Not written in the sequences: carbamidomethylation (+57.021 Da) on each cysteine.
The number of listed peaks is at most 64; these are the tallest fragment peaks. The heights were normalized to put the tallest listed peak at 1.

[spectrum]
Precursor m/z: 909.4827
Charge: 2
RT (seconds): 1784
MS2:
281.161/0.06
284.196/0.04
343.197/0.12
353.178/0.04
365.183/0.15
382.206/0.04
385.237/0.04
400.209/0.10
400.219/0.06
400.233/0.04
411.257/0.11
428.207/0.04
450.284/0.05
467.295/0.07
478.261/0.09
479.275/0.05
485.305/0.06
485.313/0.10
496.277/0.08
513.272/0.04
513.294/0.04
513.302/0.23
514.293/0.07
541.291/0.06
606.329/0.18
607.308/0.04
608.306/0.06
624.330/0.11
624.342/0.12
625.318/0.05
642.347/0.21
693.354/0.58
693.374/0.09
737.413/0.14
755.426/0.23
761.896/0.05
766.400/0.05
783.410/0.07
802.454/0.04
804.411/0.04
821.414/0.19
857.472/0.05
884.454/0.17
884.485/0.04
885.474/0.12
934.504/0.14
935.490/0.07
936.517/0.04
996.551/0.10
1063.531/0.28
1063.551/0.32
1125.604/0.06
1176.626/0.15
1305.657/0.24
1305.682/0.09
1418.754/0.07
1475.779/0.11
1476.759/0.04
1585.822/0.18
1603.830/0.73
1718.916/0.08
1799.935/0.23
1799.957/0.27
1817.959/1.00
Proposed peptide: TIQGLEIELQSQLSMK (moderate, 65%); else TLQGLEIELQSQLSMK (very weak, 30%)
The sequence fits with Ile and with Leu.
Measured neutral mass: 1816.951 Da
Assigned peaks (first sequence): 365.183 (y3), 478.261 (y4), 606.329 (y5), 693.354 (y6), 821.414 (y7), 934.504 (y8), 1063.551 (y9), 1176.626 (y10), 1305.682 (y11), 1418.754 (y12), 1475.779 (y13), 1603.830 (y14), 343.197 (b3), 400.219 (b4), 513.302 (b5), 642.347 (b6), 755.426 (b7), 884.485 (b8), 1125.604 (b10), 1585.822 (y14-H2O), 382.206 (b4-H2O), 496.277 (b5-NH3), 624.330 (b6-H2O), 625.318 (b6-NH3), 737.413 (b7-H2O), 485.305 (a5), 1817.959 (prec)

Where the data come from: In terms of species, the sample is from Caulobacter vibrioides. Sample details: material: whole cells (total protein fraction). Proteolysis was carried out with trypsin. Analysis was carried out on timsTOF Pro.